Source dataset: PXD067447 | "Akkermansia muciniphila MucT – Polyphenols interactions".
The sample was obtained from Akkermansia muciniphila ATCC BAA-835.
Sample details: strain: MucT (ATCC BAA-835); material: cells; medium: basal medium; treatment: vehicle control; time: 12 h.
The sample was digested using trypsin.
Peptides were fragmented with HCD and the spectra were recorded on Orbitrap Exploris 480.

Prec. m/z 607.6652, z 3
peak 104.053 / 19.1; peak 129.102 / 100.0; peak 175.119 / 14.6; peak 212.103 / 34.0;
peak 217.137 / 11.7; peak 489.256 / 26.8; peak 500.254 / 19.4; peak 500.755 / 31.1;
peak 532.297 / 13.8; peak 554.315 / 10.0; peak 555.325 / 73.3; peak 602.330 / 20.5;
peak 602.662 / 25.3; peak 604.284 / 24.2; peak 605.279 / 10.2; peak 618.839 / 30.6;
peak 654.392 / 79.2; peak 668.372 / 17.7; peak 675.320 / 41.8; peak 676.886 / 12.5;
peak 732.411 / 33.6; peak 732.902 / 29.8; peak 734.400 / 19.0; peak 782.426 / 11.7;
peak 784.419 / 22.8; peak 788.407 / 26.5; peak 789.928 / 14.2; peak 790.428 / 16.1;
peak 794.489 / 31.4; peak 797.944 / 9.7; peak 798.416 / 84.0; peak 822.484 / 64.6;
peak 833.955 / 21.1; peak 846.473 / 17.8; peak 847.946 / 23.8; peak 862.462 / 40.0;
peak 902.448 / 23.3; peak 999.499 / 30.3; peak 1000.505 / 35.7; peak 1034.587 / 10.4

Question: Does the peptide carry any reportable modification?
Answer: Negative.

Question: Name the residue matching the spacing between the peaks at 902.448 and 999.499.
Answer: Gap of 97.051 observed, consistent with residue mass 97.053 for proline (P).

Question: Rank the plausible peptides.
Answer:
* RLGLDVPAPNLADWQR (almost certain)

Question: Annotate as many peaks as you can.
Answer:
  175.119 y1
  489.256 y3
  500.254 y8^2
  555.325 b5
  604.284 y4
  654.392 b6
  675.320 y5
  788.407 y6
  794.489 a8
  822.484 b8
  902.448 y7
  999.499 y8
  1000.505 y8 M+1

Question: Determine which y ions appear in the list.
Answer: y1, y3, y4, y5, y6, y7 and y8.

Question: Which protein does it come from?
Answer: CTP synthase (pyrG, B2ULX0), residues 264 to 279.

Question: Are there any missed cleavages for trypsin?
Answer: Uncut after R1; total 1.

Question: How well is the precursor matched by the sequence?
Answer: We calculate m/z 607.6637, so the error is +2.4 ppm.